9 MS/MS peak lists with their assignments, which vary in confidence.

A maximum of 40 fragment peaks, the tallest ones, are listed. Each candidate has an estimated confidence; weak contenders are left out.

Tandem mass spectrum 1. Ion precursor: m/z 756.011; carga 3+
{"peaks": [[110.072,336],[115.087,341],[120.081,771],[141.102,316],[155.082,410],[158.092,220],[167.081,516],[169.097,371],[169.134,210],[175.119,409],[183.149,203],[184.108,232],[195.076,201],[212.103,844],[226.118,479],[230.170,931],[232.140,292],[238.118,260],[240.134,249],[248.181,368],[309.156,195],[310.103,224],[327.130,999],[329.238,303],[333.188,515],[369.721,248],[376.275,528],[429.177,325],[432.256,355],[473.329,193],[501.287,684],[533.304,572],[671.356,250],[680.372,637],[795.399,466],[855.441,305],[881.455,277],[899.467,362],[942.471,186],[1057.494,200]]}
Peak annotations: no assignments
Sequence: unknown

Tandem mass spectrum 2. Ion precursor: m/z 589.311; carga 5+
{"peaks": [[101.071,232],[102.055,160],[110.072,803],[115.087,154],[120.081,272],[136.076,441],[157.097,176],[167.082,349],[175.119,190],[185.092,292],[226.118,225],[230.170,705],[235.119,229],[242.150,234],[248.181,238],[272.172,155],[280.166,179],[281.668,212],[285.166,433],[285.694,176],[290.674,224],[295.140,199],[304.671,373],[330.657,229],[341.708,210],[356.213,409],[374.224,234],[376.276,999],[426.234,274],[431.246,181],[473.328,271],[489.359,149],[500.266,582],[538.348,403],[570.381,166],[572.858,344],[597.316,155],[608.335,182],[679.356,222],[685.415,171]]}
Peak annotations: no assignments
Sequence: unknown

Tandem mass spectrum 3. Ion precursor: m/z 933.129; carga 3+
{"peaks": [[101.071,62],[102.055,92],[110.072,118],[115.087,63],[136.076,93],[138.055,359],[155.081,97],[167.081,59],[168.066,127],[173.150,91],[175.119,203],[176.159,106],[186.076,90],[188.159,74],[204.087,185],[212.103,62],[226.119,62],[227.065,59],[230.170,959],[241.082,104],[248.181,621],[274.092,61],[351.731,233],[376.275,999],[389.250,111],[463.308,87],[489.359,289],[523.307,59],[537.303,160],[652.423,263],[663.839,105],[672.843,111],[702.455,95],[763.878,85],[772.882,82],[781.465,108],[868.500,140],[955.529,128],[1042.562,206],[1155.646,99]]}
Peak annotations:
* 376.275 = y1
* 230.170 = cleaved tag
* 489.359 = y2
* 652.423 = y3
* 351.731 = b2²⁺
* 1042.562 = y7
* 537.303 = b5²⁺
* 868.500 = y5
* 955.529 = y6
* 672.843 = b8-H3PO4²⁺
* 781.465 = y4
* 1155.646 = y8
* 702.455 = b2
* 136.076 = immonium Y
* 102.055 = immonium E
* 772.882 = b10-H3PO4²⁺
* 101.071 = immonium Q
Sequence: (tmt)-K(tmt)DNQESS(ph)DAELSSSEYIK(tmt)
Match confidence: low, 55%
Competing matches: (tmt)-K(tmt)DNQES(ph)SDAELSSSEYIK(tmt) - low, 45%

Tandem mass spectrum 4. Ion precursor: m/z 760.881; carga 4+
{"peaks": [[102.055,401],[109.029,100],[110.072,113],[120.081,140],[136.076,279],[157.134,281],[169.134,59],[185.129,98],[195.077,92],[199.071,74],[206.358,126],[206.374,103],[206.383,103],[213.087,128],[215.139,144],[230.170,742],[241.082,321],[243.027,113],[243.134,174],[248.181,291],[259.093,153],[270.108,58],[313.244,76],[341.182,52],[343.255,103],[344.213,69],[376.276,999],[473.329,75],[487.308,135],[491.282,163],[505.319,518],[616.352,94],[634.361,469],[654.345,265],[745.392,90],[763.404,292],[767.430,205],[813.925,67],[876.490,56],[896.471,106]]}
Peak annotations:
* 376.276 = y1
* 230.170 = cleaved tag
* 505.319 = y2
* 634.361 = y3
* 102.055 = immonium E
* 241.082 = int(EE-H2O)
* 763.404 = y4
* 157.134 = int(AI-CO)
* 136.076 = immonium Y
* 654.345 = b3
* 767.430 = b4
* 243.134 = int(LE)
* 491.282 = b2
* 259.093 = int(EE)
* 215.139 = int(LE-CO)
* 120.081 = immonium F
* 487.308 = y2-H2O
* 896.471 = b5
* 185.129 = int(AI)
* 616.352 = y3-H2O
* 745.392 = y4-H2O
* 344.213 = b1
* 813.925 = b9²⁺
* 876.490 = y5
Sequence: (tmt)-NFYLEEEDK(tmt)AS(ph)EVAIEEEK(tmt) picked at isotope +1
Match confidence: very high, 99%
Competing matches: none
Mods: a TMT 6/10/11-plex tag on the N-terminus, a TMT 6/10/11-plex tag on K9, phosphorylation on S11 and a TMT 6/10/11-plex tag on K19
Residues whose order the peaks leave open: E6-K9, A10-A14

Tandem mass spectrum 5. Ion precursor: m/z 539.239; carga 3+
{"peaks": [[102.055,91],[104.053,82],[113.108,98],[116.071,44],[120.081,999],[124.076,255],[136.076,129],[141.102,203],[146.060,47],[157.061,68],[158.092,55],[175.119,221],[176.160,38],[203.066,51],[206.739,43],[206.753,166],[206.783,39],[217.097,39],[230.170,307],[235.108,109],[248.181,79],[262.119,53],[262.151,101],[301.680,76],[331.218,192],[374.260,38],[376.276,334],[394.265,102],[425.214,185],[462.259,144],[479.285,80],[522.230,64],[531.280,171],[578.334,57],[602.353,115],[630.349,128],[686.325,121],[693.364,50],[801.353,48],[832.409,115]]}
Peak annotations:
* 120.081 = immonium F
* 230.170 = cleaved tag
* 175.119 = y1
* 331.218 = b1
* 425.214 = y3
* 531.280 = b3-H3PO4
* 462.259 = b2
* 136.076 = immonium Y
* 630.349 = b4-H3PO4
* 686.325 = y5
* 832.409 = b6-H3PO4
* 262.151 = y2
* 104.053 = immonium M
* 522.230 = y4-NH3
* 158.092 = y1-NH3
* 262.119 = int(FN)
* 203.066 = int(SD)
* 801.353 = y6
Sequence: (tmt)-TMS(ph)VSDFNYSR
Match confidence: high, 85%
Competing matches: (tmt)-TMSVS(ph)DFNYSR - very low, 15%
Mods: a TMT 6/10/11-plex tag on the N-terminus and phosphorylation on S3
Residues whose order the peaks leave open: S3-S5, F7-N8

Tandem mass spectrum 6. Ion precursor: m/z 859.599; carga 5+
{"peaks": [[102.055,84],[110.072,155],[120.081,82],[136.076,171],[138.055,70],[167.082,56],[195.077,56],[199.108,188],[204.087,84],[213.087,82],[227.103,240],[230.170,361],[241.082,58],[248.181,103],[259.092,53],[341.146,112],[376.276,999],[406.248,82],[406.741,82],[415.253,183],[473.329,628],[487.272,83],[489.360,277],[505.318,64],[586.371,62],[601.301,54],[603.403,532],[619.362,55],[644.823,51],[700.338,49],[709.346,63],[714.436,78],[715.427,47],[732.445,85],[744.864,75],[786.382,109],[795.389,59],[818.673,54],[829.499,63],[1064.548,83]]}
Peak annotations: no assignments
Sequence: no peptide assigned

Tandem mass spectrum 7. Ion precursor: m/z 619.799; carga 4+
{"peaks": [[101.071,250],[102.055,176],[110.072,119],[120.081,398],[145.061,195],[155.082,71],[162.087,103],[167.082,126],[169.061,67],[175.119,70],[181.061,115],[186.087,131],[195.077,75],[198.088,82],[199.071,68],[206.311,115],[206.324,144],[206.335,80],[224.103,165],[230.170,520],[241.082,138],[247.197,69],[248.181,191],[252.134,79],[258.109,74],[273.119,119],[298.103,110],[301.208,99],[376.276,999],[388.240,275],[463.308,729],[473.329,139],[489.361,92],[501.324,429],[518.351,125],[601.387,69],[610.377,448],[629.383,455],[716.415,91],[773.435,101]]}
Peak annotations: no assignments
Sequence: unassigned

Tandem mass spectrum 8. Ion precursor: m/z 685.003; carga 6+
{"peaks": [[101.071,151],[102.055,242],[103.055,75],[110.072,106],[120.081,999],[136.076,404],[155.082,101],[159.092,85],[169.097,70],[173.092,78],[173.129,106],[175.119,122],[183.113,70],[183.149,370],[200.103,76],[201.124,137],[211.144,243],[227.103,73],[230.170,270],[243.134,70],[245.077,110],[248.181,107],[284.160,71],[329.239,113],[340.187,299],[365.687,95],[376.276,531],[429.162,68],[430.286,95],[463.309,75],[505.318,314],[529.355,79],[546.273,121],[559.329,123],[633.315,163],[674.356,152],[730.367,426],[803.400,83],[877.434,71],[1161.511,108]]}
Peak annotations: no assignments
Sequence: none found

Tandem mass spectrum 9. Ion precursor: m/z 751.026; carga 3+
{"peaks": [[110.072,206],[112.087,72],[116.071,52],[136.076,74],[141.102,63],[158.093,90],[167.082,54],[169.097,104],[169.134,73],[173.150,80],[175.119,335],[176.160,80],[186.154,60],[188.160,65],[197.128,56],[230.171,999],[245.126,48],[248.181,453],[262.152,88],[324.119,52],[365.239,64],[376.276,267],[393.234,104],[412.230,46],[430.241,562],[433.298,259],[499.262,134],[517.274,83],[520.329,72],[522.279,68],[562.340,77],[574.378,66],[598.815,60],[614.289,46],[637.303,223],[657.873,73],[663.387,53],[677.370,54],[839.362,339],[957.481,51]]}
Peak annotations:
* 230.171 = cleaved tag
* 430.241 = y4
* 839.362 = b5
* 175.119 = y1
* 637.303 = b3
* 499.262 = y5-H3PO4
* 169.097 = int(PA)
* 393.234 = b1
* 158.093 = y1-NH3
* 262.152 = y2
* 136.076 = immonium Y
* 657.873 = y10-H3PO4²⁺
* 112.087 = immonium R-NH3
* 522.279 = b2
* 365.239 = a1
* 141.102 = int(PA-CO)
* 598.815 = b6²⁺
* 957.481 = y9-H3PO4
* 245.126 = y2-NH3
* 412.230 = y4-H2O
* 614.289 = y6-H3PO4
Sequence: (tmt)-YEDSDK(tmt)PFVDS(ph)PASR
Match confidence: very high, 99%
Competing matches: none
Mods: a TMT 6/10/11-plex tag on the N-terminus, a TMT 6/10/11-plex tag on K6 and phosphorylation on S11
Residues whose order the peaks leave open: S4-D5, P7-S11, P12-A13

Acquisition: The biological material was derived from Homo sapiens. The study examines how estrogen signaling in breast cancer cells acts upstream and downstream of mTORC1 by comparing phosphoproteomes of cells treated with estrogen alone or with estrogen plus the mTOR inhibitor rapamycin. The samples were TMT-labelled and pooled, and each run holds all conditions mixed. MS/MS acquired on Q Exactive.